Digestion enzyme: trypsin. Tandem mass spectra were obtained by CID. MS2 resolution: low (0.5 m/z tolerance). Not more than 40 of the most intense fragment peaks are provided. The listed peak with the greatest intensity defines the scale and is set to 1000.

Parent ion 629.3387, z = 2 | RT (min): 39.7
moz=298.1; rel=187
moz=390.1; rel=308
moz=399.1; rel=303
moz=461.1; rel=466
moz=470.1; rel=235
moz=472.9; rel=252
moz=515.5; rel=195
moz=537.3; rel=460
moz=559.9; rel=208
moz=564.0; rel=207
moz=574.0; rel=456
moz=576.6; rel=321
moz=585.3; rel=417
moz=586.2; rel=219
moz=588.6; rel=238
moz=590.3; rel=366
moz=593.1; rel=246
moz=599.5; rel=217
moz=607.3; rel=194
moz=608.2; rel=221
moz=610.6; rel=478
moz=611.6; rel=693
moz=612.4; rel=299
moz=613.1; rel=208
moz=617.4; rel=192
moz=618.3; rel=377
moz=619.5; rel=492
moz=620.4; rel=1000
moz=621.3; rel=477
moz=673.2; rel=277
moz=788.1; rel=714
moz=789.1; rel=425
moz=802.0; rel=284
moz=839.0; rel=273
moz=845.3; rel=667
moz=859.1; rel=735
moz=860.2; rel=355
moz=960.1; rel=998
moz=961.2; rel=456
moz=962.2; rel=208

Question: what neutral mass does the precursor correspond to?
First m/z − 1.00728, then × 2: 1256.663 Da.

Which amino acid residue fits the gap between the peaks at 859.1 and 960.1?
For a gap of 101.0, the match is threonine (T), with residue mass 101.0.

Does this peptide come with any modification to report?
No modification to report.

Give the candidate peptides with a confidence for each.
SPITADVIAGGEK [firm, 99%]

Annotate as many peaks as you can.
298.1 b3; 390.1 y4; 399.1 b4; 461.1 y5; 470.1 b5; 537.3 y11²⁺; 574.0 y6; 620.4 prec-H2O²⁺; 673.2 y7; 788.1 y8; 789.1 y8 M+1; 859.1 y9; 860.2 y9 M+1; 960.1 y10; 961.2 y10 M+1

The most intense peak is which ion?
The m/z 620.4 peak is prec-H2O²⁺, meaning the whole peptide after loss of water.

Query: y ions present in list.
y4, y5, y6, y7, y8, y9, y10 and y11.